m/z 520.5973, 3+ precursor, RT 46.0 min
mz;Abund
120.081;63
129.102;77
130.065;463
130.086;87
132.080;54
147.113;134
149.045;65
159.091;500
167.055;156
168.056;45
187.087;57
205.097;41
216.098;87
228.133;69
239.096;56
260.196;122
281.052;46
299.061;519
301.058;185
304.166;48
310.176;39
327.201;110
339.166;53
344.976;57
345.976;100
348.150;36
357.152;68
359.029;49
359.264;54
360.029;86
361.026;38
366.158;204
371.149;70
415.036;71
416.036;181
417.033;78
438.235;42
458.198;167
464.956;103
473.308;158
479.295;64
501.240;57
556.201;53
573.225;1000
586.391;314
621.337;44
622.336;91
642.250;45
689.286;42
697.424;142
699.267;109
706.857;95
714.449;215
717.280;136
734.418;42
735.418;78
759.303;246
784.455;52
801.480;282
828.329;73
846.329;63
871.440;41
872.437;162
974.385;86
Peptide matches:
  REGDDWSQLNVLK (0.99)
Modified residues: none; Elemental formula: C67H106N20O23; Backbone bonds with an ion: 9 of 12; Protein match: Sodium channel modifier 1 (SCNM1, Q9BWG6); Residues: 5-17; Neutral mass: 1558.770 Da; Order taken from the database: R1-D4
Fragment matches:
147.113,y1
260.196,y2
359.264,y3
473.308,y4
586.391,y5
714.449,y6
801.480,y7
458.198,b4
573.225,b5
759.303,b6
846.329,b7
974.385,b8
129.102,y1-18
130.086,y1-17
697.424,y6-17
784.455,y7-17
556.201,b5-17
371.149,b6-18^2+
828.329,b7-18
216.098,internal SQ
228.133,internal LN
327.201,internal LNV
159.091,imm W

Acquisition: Derived from Homo sapiens. Peptides were produced with trypsin as the protease. Which fragmentation method? HCD.